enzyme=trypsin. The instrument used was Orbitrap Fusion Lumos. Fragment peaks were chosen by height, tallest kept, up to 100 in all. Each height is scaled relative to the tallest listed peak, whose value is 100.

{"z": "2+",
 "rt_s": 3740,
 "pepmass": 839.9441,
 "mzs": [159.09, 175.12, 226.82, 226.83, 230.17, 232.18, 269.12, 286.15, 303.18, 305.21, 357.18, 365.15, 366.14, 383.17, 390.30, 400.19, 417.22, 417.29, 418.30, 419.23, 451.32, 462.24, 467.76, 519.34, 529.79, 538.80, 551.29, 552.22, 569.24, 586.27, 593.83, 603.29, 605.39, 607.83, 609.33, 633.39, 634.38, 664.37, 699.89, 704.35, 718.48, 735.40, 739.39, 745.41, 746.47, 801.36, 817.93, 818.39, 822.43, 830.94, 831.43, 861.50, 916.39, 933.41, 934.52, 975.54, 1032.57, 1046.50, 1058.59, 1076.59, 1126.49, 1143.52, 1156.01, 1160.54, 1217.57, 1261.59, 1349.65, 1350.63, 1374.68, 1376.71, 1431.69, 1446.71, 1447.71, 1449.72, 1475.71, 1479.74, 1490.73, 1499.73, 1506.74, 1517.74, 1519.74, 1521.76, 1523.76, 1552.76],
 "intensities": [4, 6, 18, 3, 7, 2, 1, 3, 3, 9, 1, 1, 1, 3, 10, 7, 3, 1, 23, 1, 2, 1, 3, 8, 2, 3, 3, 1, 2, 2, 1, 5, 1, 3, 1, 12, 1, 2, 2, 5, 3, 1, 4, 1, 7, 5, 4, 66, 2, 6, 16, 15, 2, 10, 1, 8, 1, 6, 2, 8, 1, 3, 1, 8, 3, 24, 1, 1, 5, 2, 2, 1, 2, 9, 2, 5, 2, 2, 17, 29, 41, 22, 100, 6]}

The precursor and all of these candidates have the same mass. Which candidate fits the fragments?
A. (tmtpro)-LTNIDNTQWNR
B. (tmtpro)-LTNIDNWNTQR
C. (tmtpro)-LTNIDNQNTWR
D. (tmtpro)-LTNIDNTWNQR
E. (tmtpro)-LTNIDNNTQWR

Answer: D
The b and y ions that match come to 15 for A, 15 for B, 14 for C, 18 for D and 13 for E.

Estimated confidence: 0.99
What each peak is: 175.12 is y1 | 303.18 is y2 | 417.22 is y3 | 603.29 is y4 | 704.35 is y5 | 818.39 is y6 | 933.41 is y7 | 1046.50 is y8 | 1160.54 is y9 | 1261.59 is y10 | 418.30 is b1 | 519.34 is b2 | 633.39 is b3 | 746.47 is b4 | 861.50 is b5 | 975.54 is b6 | 1076.59 is b7 | 1376.71 is b9 | 286.15 is y2-NH3 | 400.19 is y3-NH3 | 586.27 is y4-NH3 | 801.36 is y6-NH3 | 916.39 is y7-NH3 | 1143.52 is y9-NH3 | 1058.59 is b7-H2O | 390.30 is a1 | 605.39 is a3 | 718.48 is a4 | 830.94 is precursor-H2O++ | 831.43 is precursor-NH3++ | 159.09 is imm. W | 305.21 is tag ion